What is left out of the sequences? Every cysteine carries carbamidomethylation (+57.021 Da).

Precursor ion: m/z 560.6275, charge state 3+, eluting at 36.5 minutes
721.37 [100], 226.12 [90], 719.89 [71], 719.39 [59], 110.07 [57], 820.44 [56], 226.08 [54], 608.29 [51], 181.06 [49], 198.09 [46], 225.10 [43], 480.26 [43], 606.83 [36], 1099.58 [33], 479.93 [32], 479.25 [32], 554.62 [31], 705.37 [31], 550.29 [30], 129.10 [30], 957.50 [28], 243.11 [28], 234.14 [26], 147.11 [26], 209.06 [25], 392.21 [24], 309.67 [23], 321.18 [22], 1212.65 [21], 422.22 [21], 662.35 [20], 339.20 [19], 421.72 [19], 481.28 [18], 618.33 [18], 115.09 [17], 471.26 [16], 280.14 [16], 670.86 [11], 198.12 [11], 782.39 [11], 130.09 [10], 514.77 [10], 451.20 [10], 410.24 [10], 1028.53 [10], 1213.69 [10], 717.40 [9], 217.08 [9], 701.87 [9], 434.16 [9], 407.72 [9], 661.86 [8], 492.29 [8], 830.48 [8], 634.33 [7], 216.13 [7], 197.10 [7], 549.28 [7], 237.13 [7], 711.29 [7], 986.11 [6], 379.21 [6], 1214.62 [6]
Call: QNPQIAAHVISEASSK
Confidence: confident
PTMs: none; Calculated mass: 1678.8638 Da; Precursor mass error: -1.9 ppm; Share of listed intensity explained: 82%; Bond coverage: 13 of 15; Measured neutral mass: 1678.861 Da; Order not shown by the fragments: Q1-N2, S11-E12
Assignments: 110.07 imm(H) | 129.10 y1-18 | 130.09 y1-17 | 147.11 y1 | 198.12 internal-PQ-28 | 216.13 y2-18 | 217.08 internal-SE | 225.10 b2-18 | 226.08 b2-17 | 226.12 internal-PQ | 234.14 y2 | 237.13 internal-HV | 243.11 b2 | 280.14 internal-AAH | 321.18 y3 | 339.20 internal-PQI | 392.21 y4 | 410.24 internal-PQIA | 421.72 b8-18(2+) | 422.22 b8-18(2+) isotope | 451.20 b4-17 | 479.25 y9(2+) | 479.93 y14(3+) | 480.26 b9(2+) | 481.28 internal-PQIAA | 514.77 y10(2+) | 550.29 y11(2+) | 554.62 p-18(3+) | 606.83 y12(2+) | 608.29 y6 | 618.33 internal-PQIAAH | 634.33 b6-18 | 661.86 y13-18(2+) | 662.35 y13-17(2+) | 670.86 y13(2+) | 705.37 b7-18 | 719.39 y14(2+) | 719.89 y14(2+) isotope | 721.37 y7 | 820.44 y8 | 957.50 y9 | 1028.53 y10 | 1099.58 y11 | 1212.65 y12

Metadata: This one is from Homo sapiens. Fragmented using HCD.